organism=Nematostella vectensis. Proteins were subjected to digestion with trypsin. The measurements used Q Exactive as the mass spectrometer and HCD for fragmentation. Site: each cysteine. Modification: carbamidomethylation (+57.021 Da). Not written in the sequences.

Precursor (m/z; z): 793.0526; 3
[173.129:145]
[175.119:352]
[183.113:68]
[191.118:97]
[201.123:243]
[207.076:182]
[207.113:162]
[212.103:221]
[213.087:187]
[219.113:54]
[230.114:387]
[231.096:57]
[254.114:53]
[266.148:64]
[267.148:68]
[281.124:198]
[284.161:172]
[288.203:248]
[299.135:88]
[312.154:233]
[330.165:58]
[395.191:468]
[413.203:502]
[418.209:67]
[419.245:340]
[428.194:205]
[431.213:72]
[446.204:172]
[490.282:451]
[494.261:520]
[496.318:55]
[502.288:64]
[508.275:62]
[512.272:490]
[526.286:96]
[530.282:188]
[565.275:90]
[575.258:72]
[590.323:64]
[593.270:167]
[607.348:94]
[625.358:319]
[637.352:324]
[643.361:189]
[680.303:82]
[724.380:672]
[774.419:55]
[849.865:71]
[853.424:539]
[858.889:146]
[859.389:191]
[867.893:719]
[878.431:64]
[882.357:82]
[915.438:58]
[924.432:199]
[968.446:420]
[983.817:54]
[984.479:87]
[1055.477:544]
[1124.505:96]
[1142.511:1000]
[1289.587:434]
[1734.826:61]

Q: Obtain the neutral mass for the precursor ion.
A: The calculation (m/z − 1.00728) × 3 returns 2376.136 Da.

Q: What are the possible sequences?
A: ETVTVLPGGSFFSSDESFAMIR, 99%

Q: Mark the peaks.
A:
y10 1142.511
y16(2+) 867.893
y6 724.380
y9 1055.477
y7 853.424
b4-18 413.203
b5-18 512.272
y4 490.282
y11 1289.587
y8 968.446
y1 175.119
y3 419.245
y5 637.352
b6-18 625.358
y2 288.203
int TV 201.123
b3-18 312.154
int PGG 212.103
y17(2+) 924.432
y16-17(2+) 859.389
b6 643.361
b5 530.282
b2-18 213.087
int PGGSF 446.204
int PGGSFF 593.270
y16-18(2+) 858.889
int TV-28 173.129
int FA-28 191.118
y10-18 1124.505
int PGGS 299.135
b4 431.213
int TV-18 183.113
y7-18(2+) 418.209
a5 502.288
y17-18(2+) 915.438
b3 330.165
b2 231.096
int FA 219.113

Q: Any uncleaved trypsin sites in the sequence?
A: None were missed.

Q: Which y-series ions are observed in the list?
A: y1, y2, y3, y4, y5, y6, y7, y8, y9, y10, y11, y16 and y17.

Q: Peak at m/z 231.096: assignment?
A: At m/z 231.096 the ion is b2, which denotes the first 2 residues (ET), charge 1+.

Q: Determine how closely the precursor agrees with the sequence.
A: The theoretical m/z is 793.0509, which gives an error of +2.2 ppm.